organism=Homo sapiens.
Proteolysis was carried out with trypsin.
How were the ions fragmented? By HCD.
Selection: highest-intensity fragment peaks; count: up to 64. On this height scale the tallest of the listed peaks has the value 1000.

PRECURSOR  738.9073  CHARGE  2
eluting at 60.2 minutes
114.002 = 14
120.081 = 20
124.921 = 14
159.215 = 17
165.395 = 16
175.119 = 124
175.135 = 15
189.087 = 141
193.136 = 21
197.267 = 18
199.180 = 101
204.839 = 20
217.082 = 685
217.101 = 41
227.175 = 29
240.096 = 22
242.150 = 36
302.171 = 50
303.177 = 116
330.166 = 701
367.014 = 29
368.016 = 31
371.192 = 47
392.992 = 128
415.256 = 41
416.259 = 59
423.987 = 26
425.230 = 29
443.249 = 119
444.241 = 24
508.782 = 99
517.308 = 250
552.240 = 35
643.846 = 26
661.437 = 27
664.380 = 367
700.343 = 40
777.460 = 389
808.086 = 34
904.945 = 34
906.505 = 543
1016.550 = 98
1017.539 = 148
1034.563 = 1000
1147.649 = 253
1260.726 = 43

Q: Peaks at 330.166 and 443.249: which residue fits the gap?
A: Subtraction gives 113.083, which matches the residue mass of leucine or isoleucine (L/I) (113.084).

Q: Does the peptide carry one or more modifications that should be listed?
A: No, there is none to report.

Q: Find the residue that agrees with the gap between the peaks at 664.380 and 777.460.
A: Measured gap 113.080 versus residue mass 113.084: a match to leucine or isoleucine (L/I).

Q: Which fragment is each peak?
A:
  175.12 y(1) +R
  303.18 y(2) +Q
  416.26 y(3) +L
  517.31 y(4) +T
  664.38 y(5) +F
  777.46 y(6) +L
  906.51 y(7) +E
  1034.56 y(8) +Q
  1147.65 y(9) +I
  1260.73 y(10) +L
  217.08 b(2) +SE
  330.17 b(3) +L
  443.25 b(4) +I
  700.34 b(6) +QE
  1016.55 y(8)-H2O
  1017.54 y(8)-NH3
  508.78 y(8)-H2O(2+)
  189.09 a(2)
  302.17 a(3)
  415.26 a(4)
  199.18 internal LI-CO
  227.18 internal LI
  242.15 internal IQ
  371.19 internal IQE
  120.08 Imm-F

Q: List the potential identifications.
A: SELIQELFTLQR
Match confidence: near certain, 99%

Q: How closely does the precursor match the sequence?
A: The computed m/z is 738.9065; the error is therefore +1.1 ppm.

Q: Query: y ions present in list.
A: y1, y2, y3, y4, y5, y6, y7, y8, y9 and y10.